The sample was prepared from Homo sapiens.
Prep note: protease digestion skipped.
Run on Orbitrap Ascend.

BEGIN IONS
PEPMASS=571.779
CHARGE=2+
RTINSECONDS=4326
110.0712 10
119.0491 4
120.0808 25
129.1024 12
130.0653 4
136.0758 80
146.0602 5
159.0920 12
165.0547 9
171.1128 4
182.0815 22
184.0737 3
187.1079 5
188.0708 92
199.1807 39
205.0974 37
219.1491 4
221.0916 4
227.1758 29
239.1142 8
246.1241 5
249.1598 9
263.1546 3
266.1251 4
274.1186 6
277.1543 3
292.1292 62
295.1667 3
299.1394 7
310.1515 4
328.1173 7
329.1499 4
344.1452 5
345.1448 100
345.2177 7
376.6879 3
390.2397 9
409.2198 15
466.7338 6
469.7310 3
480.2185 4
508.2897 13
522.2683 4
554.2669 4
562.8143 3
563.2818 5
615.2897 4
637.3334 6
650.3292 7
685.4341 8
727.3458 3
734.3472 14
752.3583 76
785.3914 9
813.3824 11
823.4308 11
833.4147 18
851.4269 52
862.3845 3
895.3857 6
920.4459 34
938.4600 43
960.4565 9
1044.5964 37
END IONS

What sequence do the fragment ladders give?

The precursor's neutral mass is 1141.543 Da, given m/z 571.779 and charge 2+.

Starting from a proton (1.007), the b series reads from the N-terminus:
b2 239.1142: +238.1069 = a gap consistent with H + T
b3 310.1515: +71.0373 = A
b4 409.2198: +99.0683 = V
b5 508.2897: +99.0699 = V
b6 637.3334: +129.0437 = E
b7 752.3583: +115.0249 = D
b8 851.4269: +99.0686 = V
b9 938.4600: +87.0331 = S
Whole peptide (MH+, less water) minus the last b ion: 186.08 = W

Result: <238.1069>AVVEDVSW, incomplete where a mass is shown.

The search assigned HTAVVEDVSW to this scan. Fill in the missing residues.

238.1069: HT, 238.107 by calculation
Total: 1141.540 Da calculated, 1141.543 Da from the precursor.

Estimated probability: 99%
Identified fragments:
205.0974: y1 +W
292.1292: y2 +S
239.1142: b2 +HT
310.1515: b3 +A
409.2198: b4 +V
508.2897: b5 +V
637.3334: b6 +E
752.3583: b7 +D
851.4269: b8 +V
938.4600: b9 +S
469.7310: b9 2+
274.1186: y2-H2O
920.4459: b9-H2O
823.4308: a8
344.1452: int(VED)
110.0712: imm H
159.0920: imm W